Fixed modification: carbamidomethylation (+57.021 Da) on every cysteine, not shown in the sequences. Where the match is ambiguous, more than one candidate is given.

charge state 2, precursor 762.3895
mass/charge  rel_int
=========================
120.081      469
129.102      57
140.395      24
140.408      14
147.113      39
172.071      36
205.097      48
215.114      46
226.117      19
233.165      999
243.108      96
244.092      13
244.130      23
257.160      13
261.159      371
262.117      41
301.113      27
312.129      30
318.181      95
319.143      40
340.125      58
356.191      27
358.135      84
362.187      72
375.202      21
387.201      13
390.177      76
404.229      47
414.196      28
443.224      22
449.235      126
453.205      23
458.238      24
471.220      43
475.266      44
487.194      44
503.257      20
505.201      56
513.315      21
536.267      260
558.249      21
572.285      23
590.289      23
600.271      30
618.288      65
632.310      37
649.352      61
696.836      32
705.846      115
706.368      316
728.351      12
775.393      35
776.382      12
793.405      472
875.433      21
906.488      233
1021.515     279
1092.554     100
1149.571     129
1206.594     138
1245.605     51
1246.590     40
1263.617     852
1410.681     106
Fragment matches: y1 (147.113); y4 (449.235); y5 (536.267); y6 (649.352); y7 (706.368); y8 (793.405); y9 (906.488); y10 (1021.515); y11 (1092.554); y12 (1149.571); y13 (1206.594); y14++ (632.310); y15 (1410.681); y15++ (705.846); b2 (261.159); b3 (318.181); b4 (375.202); b6 (503.257); b7 (618.288); b10 (875.433); b14 (1263.617); y1-H2O (129.102); y2-NH3 (244.130); y8-H2O (775.393); y8-NH3 (776.382); y14-NH3 (1246.590); y15-H2O++ (696.836); b7-H2O (600.271); b14-H2O (1245.605); a2 (233.165); a6 (475.266); a7 (590.289); int GGG (172.071); int FG (205.097); int GGGA (243.108); int GAD (244.092); int FGG (262.117); int GGAD (301.113); imm F (120.081)
Rank 1: IFGGGADLSGLSSTNK (confidence 99%)
Modified residues: none; Precursor error: +1.1 ppm; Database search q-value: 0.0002; Source protein: Serpin domain-containing protein (PSYICH_LOCUS8965, A0A9P0GFL0); Position in protein: 309-324

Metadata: The sample is from Psylliodes chrysocephalus. Recorded for this sample: material: whole body, adult females (pool of 4). Digestion: trypsin. How were the spectra acquired? On Q Exactive, using HCD.